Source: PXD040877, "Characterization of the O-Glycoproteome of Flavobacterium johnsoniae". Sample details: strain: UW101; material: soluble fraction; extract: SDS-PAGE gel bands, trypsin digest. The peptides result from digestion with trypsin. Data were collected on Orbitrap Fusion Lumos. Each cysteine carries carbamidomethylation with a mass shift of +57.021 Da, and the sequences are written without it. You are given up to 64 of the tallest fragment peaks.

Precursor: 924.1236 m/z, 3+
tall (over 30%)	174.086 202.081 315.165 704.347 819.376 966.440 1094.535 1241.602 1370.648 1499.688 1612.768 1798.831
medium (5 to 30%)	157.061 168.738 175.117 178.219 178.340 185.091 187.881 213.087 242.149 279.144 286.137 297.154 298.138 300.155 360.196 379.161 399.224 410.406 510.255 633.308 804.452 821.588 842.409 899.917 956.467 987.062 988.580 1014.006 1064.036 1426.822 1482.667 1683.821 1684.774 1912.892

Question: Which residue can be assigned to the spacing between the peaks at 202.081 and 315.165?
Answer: Between the peaks lies a gap of 113.084, matching leucine or isoleucine (L/I), for which the residue mass is 113.084.

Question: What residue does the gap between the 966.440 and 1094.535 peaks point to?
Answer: For a gap of 128.095, the match is lysine (K), with residue mass 128.095.

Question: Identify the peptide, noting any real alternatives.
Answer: NSLQTTTLLDAIEEFKFDACIGGAR
Probability: 0.99
Could also be: none

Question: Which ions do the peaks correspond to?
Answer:
* 174.086 = a2
* 175.117 = y1
* 202.081 = b2
* 242.149 = int LQ
* 297.154 = b3-H2O
* 298.138 = b3-NH3
* 300.155 = int LDA
* 315.165 = b3
* 360.196 = y4
* 633.308 = y6
* 704.347 = y7
* 819.376 = y8
* 842.409 = y15^2
* 899.917 = y16^2
* 956.467 = y17^2
* 966.440 = y9
* 1094.535 = y10
* 1241.602 = y11
* 1370.648 = y12
* 1482.667 = y13-NH3
* 1499.688 = y13
* 1612.768 = y14
* 1683.821 = y15
* 1798.831 = y16

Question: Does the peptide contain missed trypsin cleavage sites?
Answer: Uncut after K16; total 1.

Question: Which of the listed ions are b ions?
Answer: b2 and b3.

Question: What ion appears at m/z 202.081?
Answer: m/z 202.081 = b2; the first 2 residues (NS), charge 1+.